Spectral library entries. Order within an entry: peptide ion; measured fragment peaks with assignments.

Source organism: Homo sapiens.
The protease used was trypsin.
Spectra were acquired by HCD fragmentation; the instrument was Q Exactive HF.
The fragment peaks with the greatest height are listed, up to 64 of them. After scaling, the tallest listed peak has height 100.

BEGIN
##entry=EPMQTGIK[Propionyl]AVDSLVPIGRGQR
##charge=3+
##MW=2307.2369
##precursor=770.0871
# Product m/z	rel. int. [%]	ion
175.1194	8.7	y1
181.0975	8.6
199.1082	6.3	a2
209.0929	11.5	b2-H2O
212.1030	3.4
227.1031	2.9	b2
260.1065	13.5	internal MQ
303.2325	5.1
326.1183	3.0
340.1334	25.0	b3-H2O
355.2351	3.0	internal GIK[Propionyl]
357.1594	18.0	internal PMQ
361.1555	3.2	internal MQT
381.2500	5.0
392.2341	13.3	y7^2
440.1981	3.6
468.1889	7.1	b4-H2O
514.3013	6.5
534.2053	3.2
541.8260	41.6	y10^2
551.2258	6.4
552.2200	4.6
569.2407	10.3	b5-H2O
591.2241	3.4
599.3412	10.3	y11^2
608.2496	10.5
626.2648	3.8	b6-H2O
627.3608	2.7
639.3662	2.8
645.0441	4.8
645.3722	6.4
648.8734	13.9	y12^2
683.3709	4.1
684.3923	36.2	y13^2
727.4061	3.3
739.3543	2.5
752.7378	3.1
758.4158	2.7
766.4313	14.5	y7-NH3
776.4541	62.2	y14^2
783.4609	7.8	y7
816.9842	17.5
832.9973	18.9	y15^2
861.5069	100.0	y16^2
865.4978	2.6	y8-NH3
890.0110	2.9
898.5353	2.4
903.0261	4.7	y17-H2O^2
903.5328	5.7	y17-H2O^2+i
909.0466	5.8
912.0311	74.9	y17^2
958.5424	2.6
965.5927	6.8
967.0576	3.2	y18-H2O^2
967.5471	17.7	y18-NH3^2
976.0602	20.5	y18^2
999.5851	2.4
1012.5535	3.0
1015.1160	2.8
1015.6273	5.4
1024.0645	4.4
1041.5820	19.4	y19^2
1063.6439	4.4
1082.6388	9.5	y10
END
Assignment confidence: 0.90